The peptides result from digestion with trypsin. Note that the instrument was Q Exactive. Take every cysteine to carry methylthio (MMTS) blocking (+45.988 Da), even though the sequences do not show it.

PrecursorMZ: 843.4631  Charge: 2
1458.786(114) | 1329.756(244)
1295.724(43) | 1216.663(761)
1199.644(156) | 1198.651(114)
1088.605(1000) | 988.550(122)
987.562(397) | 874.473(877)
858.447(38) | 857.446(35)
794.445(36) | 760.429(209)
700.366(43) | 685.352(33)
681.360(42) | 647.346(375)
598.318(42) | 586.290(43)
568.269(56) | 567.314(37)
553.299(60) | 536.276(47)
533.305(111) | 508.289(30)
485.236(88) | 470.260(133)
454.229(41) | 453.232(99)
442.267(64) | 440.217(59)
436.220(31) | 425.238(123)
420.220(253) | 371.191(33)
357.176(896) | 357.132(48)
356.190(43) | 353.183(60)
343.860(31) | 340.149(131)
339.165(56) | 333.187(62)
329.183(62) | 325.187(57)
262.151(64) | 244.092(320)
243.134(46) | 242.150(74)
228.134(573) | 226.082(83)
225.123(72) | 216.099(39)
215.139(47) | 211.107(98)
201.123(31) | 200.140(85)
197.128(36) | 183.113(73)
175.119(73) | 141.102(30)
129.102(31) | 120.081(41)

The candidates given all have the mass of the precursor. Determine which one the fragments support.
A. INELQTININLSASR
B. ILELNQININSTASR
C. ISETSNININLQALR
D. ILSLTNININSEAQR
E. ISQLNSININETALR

Option: A; peptide: INELQTININLSASR.

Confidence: confident, 99%
Fragment annotation: 1088.605 = y10, 357.176 = b3, 874.473 = y8, 1216.663 = y11, 228.134 = b2, 987.562 = y9, 647.346 = y6, 244.092 = NE internal, 420.220 = y4, 1329.756 = y12, 760.429 = y7, 1199.644 = y11-NH3, 470.260 = b4, 340.149 = b3-NH3, 1458.786 = y13, 1198.651 = y11-H2O, 533.305 = y5, 453.232 = b4-NH3, 211.107 = b2-NH3, 485.236 = NELQ internal, 200.140 = a2, 226.082 = NE-H2O internal, 242.150 = LQ internal, 183.113 = LS-H2O internal, 175.119 = y1, 225.123 = EL-H2O internal, 442.267 = a4, 262.151 = y2, 329.183 = a3, 333.187 = y3, 353.183 = ELQ-H2O internal, 339.165 = b3-H2O, 215.139 = TI internal, 243.134 = EL internal, 598.318 = b5, 681.360 = b6-H2O, 216.099 = NE-CO internal, 197.128 = TI-H2O internal, 794.445 = b7-H2O, 857.446 = y8-NH3, 371.191 = ELQ internal, 201.123 = LS internal